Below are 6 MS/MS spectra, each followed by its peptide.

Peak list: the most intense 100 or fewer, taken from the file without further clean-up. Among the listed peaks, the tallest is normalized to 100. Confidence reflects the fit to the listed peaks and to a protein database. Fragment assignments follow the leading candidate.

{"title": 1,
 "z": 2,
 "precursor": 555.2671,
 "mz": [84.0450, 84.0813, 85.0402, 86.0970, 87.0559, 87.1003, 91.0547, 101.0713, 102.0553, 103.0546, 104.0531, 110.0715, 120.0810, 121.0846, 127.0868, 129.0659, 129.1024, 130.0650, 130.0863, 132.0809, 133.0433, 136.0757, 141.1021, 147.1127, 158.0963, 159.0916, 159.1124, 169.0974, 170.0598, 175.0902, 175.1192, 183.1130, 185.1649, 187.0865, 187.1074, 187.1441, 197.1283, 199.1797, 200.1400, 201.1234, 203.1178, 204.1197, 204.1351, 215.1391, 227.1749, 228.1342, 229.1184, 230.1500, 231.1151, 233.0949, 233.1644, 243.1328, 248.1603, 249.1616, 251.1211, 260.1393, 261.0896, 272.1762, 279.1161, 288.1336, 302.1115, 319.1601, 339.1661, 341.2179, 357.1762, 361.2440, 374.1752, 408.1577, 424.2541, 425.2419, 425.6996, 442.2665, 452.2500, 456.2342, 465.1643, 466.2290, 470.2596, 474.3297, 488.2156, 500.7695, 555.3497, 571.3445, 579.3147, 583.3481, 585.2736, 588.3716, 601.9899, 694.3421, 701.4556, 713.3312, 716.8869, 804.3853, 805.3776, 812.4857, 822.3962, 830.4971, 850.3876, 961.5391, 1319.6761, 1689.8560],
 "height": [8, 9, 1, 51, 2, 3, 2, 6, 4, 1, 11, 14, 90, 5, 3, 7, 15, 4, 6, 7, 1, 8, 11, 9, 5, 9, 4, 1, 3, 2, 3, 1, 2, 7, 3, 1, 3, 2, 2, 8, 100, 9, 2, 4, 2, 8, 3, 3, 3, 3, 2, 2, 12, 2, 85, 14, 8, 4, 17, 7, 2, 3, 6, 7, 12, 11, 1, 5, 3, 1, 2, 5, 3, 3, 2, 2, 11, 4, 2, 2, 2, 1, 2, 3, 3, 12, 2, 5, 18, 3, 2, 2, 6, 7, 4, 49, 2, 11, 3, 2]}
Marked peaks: y1 147.1127 | y2 204.1351 | y3 319.1601 | y4 466.2290 | y5 579.3147 | y6 694.3421 | y7 822.3962 | b2 288.1336 | y1-H2O 129.1024 | y1-NH3 130.0863 | y2-NH3 187.1074 | y6-NH3 2+ 339.1661 | y7-H2O 804.3853 | y7-NH3 805.3776 | a2 260.1393 | internal QDI 357.1762 | imm Q-NH3 84.0450 | imm K-NH3 84.0813 | imm L/I 86.0970 | imm Q 101.0713 | imm F 120.0810 | imm W 159.0916 | imm L/I M+1 87.1003 | imm F M+1 121.0846
Peptide candidates:
1. TWQDIFDGK - high
Mods: none
Theoretical neutral mass: 1108.5189 Da
Intensity explained: 33%
Protein: ADF-H domain-containing protein (NEMVEDRAFT_v1g223980, A7T8Z0)
Protein positions: 15-23

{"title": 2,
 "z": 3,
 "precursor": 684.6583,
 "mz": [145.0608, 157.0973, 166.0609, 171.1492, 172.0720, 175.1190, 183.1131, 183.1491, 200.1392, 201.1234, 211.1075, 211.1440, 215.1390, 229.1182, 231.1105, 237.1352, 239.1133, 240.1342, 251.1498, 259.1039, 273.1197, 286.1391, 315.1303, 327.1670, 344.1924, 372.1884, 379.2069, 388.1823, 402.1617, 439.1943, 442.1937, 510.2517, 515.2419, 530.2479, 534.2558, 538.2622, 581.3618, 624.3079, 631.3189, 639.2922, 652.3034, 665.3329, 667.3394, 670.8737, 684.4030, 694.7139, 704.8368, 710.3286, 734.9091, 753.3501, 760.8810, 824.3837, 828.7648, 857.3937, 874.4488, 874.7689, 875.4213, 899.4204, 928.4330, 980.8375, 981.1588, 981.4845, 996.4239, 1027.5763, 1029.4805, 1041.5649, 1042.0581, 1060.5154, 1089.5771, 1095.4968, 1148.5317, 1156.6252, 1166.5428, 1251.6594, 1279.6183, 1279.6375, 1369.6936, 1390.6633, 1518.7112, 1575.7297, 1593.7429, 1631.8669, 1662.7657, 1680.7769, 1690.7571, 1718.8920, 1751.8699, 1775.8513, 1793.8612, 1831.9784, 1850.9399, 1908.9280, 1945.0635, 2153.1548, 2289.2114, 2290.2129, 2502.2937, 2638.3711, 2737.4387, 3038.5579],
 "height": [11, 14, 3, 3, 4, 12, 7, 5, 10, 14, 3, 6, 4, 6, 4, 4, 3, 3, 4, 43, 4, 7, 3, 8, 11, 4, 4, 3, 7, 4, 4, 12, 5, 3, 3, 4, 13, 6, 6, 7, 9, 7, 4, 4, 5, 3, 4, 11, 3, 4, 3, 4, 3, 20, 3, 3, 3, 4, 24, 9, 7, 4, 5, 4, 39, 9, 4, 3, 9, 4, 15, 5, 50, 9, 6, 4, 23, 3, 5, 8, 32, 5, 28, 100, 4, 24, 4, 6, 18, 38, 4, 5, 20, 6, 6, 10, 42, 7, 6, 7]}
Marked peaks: y1 175.1190 | y3 379.2069 | y4 510.2517 | y5 639.2922 | y6 710.3286 | y7 857.3937 | y8 928.4330 | y9 1029.4805 | y9 2+ 515.2419 | y10 1166.5428 | y11 1279.6183 | y12 2+ 704.8368 | y14 1593.7429 | y15 1680.7769 | y16 1793.8612 | b2 145.0608 | b3 259.1039 | b4 372.1884 | y10-H2O 1148.5317 | y12-H2O 1390.6633 | y13-H2O 1518.7112 | y14-H2O 1575.7297 | y15-H2O 1662.7657 | y16-H2O 1775.8513 | b5-NH3 442.1937 | a3 231.1105 | a4 344.1924 | internal GN 172.0720 | internal IS-H2O 183.1131 | internal IS 201.1234 | internal HT 239.1133 | internal LH 251.1498 | internal SGQ 273.1197 | internal GQE 315.1303 | internal SGQE 402.1617
Peptide candidates:
1. SGNISGQELHTAFAEMGFR - high
Mods: none
Theoretical neutral mass: 2050.9531 Da
Intensity explained: 53%
Protein: EF-hand domain-containing protein (NEMVEDRAFT_v1g99837, A7S0B4)
Protein positions: 82-100

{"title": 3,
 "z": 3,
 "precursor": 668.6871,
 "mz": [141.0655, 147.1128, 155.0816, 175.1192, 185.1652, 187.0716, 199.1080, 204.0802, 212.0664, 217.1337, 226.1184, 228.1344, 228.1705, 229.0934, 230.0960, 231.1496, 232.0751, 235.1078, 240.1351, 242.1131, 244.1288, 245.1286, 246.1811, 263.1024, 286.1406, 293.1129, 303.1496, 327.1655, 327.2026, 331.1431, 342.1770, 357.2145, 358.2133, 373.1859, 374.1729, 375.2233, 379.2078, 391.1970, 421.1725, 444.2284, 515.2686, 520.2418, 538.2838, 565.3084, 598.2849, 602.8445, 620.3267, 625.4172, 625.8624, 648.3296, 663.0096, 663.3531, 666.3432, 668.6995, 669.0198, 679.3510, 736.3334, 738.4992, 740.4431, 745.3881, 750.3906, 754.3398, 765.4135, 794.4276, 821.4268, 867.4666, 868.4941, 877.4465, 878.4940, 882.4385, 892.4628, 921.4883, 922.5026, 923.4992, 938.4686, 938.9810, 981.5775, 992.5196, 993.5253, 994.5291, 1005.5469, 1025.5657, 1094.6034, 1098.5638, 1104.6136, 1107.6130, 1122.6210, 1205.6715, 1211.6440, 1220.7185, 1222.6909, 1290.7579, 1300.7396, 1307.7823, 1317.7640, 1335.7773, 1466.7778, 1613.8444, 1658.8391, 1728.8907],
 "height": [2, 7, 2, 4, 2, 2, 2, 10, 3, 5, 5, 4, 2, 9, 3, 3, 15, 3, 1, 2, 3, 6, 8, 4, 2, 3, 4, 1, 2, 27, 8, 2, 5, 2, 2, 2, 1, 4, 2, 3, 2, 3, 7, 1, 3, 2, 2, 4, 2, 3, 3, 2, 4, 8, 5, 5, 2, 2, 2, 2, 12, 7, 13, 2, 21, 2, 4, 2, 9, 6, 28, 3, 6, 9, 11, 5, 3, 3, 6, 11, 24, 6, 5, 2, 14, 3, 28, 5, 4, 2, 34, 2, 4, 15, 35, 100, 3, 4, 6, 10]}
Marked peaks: y1 147.1128 | y2 246.1811 | y3 375.2233 | y4 538.2838 | y5 666.3432 | y6 765.4135 | y7 878.4940 | y8 1025.5657 | y9 1122.6210 | y10 2+ 625.8624 | y13 1613.8444 | y14 1728.8907 | y15 2+ 938.4686 | b3 391.1970 | b6 754.3398 | b7 882.4385 | b10 2+ 620.3267 | b12 1466.7778 | y2-H2O 228.1705 | y3-H2O 357.2145 | y5-H2O 648.3296 | y9-H2O 1104.6136 | b3-H2O 373.1859 | b3-NH3 374.1729 | b6-H2O 736.3334 | p-NH3 3+ 663.0096 | internal PFI 358.2133 | internal QYE 421.1725 | internal VQYE 520.2418
Peptide candidates:
1. KFDFTDKPFIVQYEVK - high
Mods: none
Theoretical neutral mass: 2003.0404 Da
Intensity explained: 24%
Protein: Calnexin (NEMVEDRAFT_v1g80092, A7RFV3)
Protein positions: 56-71

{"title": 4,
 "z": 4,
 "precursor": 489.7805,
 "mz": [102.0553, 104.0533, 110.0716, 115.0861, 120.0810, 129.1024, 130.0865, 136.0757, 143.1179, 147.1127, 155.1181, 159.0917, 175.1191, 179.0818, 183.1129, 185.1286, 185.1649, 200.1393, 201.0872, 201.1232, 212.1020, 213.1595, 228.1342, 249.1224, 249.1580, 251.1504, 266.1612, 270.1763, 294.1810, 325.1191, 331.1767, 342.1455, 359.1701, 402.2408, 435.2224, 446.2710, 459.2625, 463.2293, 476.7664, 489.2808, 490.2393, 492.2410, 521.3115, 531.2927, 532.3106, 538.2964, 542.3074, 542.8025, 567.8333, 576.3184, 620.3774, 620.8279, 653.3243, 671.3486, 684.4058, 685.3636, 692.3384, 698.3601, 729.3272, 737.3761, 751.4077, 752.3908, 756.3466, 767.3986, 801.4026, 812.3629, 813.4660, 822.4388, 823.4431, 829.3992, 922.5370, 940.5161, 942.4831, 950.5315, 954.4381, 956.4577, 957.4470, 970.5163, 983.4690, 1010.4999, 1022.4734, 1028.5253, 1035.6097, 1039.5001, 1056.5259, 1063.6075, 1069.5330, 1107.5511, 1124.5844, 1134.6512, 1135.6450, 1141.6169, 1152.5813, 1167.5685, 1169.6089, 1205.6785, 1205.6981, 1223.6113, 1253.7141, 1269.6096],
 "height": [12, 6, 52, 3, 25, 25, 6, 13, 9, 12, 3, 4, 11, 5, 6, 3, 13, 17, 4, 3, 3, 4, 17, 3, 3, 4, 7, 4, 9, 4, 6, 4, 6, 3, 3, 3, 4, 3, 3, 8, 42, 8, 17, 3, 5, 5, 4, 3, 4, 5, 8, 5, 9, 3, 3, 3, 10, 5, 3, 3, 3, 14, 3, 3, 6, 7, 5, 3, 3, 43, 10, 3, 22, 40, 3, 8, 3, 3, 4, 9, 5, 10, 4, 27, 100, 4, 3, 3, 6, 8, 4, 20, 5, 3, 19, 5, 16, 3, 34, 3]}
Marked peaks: y1 147.1127 | y2 294.1810 | y5 521.3115 | y6 620.3774 | y7 751.4077 | y8 822.4388 | b2 266.1612 | b7 813.4660 | b8 950.5315 | b9 1063.6075 | b9 2+ 532.3106 | b10 1134.6512 | b10 2+ 567.8333 | b11 1205.6981 | y1-H2O 129.1024 | y1-NH3 130.0865 | b16-NH3 2+ 823.4431 | a8 922.5370 | internal GGL 228.1342 | imm M 104.0533 | imm H 110.0716 | imm F 120.0810 | b10 M+1 1135.6450
Peptide candidates:
1. HKPTHVIHLAAMVGGLFK - high
Mods: none
Theoretical neutral mass: 1955.0927 Da
Intensity explained: 30%
Protein: GDP-L-fucose synthase (NEMVEDRAFT_v1g124032, A7SMS4)
Protein positions: 71-88

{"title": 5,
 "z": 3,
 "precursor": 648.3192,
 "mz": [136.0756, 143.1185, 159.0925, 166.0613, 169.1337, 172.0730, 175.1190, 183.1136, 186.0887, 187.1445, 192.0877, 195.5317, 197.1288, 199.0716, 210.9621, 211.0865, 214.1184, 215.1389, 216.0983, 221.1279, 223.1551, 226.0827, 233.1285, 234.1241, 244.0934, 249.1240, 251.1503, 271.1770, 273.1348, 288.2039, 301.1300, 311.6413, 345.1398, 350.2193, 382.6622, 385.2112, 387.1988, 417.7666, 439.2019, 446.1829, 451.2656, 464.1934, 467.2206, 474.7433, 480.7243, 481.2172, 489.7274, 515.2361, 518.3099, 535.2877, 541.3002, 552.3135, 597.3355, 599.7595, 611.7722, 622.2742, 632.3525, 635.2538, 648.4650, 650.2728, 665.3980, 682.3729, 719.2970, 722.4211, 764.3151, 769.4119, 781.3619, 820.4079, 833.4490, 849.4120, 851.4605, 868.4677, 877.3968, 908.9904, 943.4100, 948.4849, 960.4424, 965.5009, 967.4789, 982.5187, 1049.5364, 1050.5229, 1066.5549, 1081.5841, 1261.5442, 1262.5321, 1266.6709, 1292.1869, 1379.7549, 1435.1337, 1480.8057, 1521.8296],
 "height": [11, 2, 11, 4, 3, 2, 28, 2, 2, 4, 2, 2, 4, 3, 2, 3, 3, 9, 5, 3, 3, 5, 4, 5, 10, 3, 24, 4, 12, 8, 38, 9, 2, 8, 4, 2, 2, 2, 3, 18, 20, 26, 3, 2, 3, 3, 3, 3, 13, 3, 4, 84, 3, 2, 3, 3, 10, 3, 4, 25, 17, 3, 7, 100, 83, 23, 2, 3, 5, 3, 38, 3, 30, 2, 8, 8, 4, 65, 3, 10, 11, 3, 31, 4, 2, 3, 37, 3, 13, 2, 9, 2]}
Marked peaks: y1 175.1190 | y2 288.2039 | y3 451.2656 | y4 552.3135 | y5 665.3980 | y6 722.4211 | y7 851.4605 | y8 965.5009 | y9 1066.5549 | b2 301.1300 | b3 464.1934 | b4 650.2728 | b5 764.3151 | b5 2+ 382.6622 | b6 877.3968 | b6 2+ 439.2019 | b7 2+ 489.7274 | y2-NH3 271.1770 | y4-NH3 535.2877 | y7-H2O 833.4490 | y8-NH3 948.4849 | y8-NH3 2+ 474.7433 | y9-NH3 1049.5364 | b3-H2O 446.1829 | b7-H2O 960.4424 | b7-H2O 2+ 480.7243 | b7-NH3 2+ 481.2172 | a2 273.1348 | a4 622.2742 | internal LT-CO 187.1445 | internal LT-H2O 197.1288 | internal LT 215.1389 | internal TN 216.0983 | internal NE-H2O 226.0827 | internal NE 244.0934 | internal TNE 345.1398 | imm Y 136.0756 | imm W 159.0925
Peptide candidates:
1. HYYWNLTNEGITYLR - high
Mods: none
Theoretical neutral mass: 1941.9373 Da
Intensity explained: 72%
Protein: Plectin/eS10 N-terminal domain-containing protein (NEMVEDRAFT_v1g239161, A7RLM9)
Protein positions: 64-78

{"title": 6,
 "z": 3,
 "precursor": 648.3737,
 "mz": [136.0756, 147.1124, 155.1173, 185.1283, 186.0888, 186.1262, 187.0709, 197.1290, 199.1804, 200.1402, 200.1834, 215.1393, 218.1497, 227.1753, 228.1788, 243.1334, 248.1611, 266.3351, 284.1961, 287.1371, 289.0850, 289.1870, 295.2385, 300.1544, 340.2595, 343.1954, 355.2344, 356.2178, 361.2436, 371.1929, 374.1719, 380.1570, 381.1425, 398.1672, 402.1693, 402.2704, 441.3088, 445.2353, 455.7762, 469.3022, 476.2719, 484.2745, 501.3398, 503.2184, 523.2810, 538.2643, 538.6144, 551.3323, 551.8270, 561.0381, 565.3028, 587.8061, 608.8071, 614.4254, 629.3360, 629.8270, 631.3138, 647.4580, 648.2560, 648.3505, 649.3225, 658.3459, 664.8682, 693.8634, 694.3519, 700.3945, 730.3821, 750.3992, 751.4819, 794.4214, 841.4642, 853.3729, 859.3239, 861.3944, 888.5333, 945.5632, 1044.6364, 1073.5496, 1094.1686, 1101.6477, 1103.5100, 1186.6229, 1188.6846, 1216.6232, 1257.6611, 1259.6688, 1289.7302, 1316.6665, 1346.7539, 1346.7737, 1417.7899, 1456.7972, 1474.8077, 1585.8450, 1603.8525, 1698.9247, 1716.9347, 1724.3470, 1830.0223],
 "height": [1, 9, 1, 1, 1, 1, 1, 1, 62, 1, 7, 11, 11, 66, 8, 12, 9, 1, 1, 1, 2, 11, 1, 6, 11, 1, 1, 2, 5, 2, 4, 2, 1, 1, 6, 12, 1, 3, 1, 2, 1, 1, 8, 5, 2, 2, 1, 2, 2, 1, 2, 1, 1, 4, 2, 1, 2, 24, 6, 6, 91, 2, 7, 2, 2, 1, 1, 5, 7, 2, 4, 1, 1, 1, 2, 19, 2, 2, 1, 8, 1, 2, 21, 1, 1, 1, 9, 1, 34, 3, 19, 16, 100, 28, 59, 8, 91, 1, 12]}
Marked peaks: y1 147.1124 | y2 218.1497 | y3 289.1870 | y4 402.2704 | y5 501.3398 | y6 614.4254 | y7 751.4819 | y8 888.5333 | y9 945.5632 | y10 1044.6364 | y11 1101.6477 | y11 2+ 551.3323 | y12 1188.6846 | y13 1289.7302 | y14 1346.7539 | y15 1417.7899 | y16 1474.8077 | y17 1603.8525 | y18 1716.9347 | y19 1830.0223 | b2 227.1753 | b3 340.2595 | b4 469.3022 | y2-H2O 200.1402 | y14-H2O 2+ 664.8682 | y15-H2O 2+ 700.3945 | y16-H2O 1456.7972 | y17-H2O 1585.8450 | y18-H2O 1698.9247 | a2 199.1804 | a4 441.3088 | internal LA 185.1283 | internal GAG 186.0888 | internal EG 187.0709 | internal LE-CO 215.1393 | internal LE 243.1334 | internal VLA 284.1961 | internal GAGT 287.1371 | internal LEG 300.1544 | internal VLAA 355.2344 | internal LLE 356.2178 | internal LEGA 371.1929 | a2 M+1 200.1834 | b2 M+1 228.1788
Peptide candidates:
1. ILLEGAGTSGVGHHIVLAAK - high
Mods: none
Theoretical neutral mass: 1942.1000 Da
Intensity explained: 75%
Protein: UspA domain-containing protein (NEMVEDRAFT_v1g242153, A7S1A8)
Protein positions: 91-110

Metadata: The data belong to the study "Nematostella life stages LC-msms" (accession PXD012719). organism=Nematostella vectensis. Proteins were digested with trypsin. Instrument for these spectra: Q Exactive. The peak lists were processed by MaxQuant, which moves fragments of known charge to their 1+ m/z.